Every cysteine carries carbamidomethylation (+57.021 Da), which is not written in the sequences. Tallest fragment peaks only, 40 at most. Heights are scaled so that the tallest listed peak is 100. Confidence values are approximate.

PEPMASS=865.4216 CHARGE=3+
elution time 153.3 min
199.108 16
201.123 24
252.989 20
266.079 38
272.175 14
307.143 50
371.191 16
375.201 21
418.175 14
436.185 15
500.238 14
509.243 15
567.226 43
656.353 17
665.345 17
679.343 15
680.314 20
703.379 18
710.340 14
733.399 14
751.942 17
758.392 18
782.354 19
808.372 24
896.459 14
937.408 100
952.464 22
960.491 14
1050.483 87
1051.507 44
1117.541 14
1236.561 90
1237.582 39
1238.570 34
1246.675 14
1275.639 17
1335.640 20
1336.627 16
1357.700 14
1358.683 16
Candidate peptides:
  (+43.01)-VDDKTTAKDLEVWIEQLMECK [toss-up, 45%]
  VDDKTTAK(+43.01)DLEVWIEQLMECK [long shot, 20%]
  VDDK(+43.01)TTAKDLEVWIEQLMECK [long shot, 10%]
Precursor neutral mass: 2593.243 Da
Ion assignments, assuming the first: 307.143 is y2 | 371.191 is int IEQ | 418.175 is y3-H2O | 436.185 is y3 | 500.238 is b9-H2O^2 | 509.243 is b9^2 | 567.226 is y4 | 680.314 is y5 | 808.372 is y6 | 937.408 is y7 | 1050.483 is y8 | 1236.561 is y9 | 1335.640 is y10 | 1358.683 is b12

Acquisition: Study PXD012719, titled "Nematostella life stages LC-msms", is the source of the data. The specimen is from Nematostella vectensis. Proteins were subjected to digestion with trypsin. MS instrument: Q Exactive | fragmentation: HCD.